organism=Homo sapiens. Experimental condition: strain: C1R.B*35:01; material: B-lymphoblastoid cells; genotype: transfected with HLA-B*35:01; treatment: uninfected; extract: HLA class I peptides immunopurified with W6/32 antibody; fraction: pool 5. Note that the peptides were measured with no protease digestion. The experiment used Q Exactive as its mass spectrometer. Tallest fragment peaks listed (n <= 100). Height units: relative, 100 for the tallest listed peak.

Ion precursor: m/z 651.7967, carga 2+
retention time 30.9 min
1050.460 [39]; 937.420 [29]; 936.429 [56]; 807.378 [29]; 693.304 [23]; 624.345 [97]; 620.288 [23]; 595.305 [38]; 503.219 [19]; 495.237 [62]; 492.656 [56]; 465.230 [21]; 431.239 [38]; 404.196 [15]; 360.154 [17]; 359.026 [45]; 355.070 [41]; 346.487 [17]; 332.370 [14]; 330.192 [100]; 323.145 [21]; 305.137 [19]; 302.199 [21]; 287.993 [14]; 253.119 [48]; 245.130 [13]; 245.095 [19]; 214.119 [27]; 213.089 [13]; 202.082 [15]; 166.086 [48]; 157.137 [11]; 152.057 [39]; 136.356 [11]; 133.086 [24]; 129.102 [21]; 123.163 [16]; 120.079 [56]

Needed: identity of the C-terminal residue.
F = phenylalanine.

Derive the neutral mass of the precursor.
In daltons, 1301.579, from (m/z − 1.00728) × 2.

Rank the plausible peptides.
M[Oxidation]PLHPSQENSF
Estimated confidence: 0.99

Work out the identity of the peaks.
120.08 -> imm. F; 166.09 -> y(1)+; 245.10 -> b(2)+; 253.12 -> y(2)+; 404.20 -> b(7)++; 431.24 -> b(4)-CH4SO+; 495.24 -> b(4)+; 807.38 -> b(7)+; 936.43 -> b(8)+; 1050.46 -> b(9)+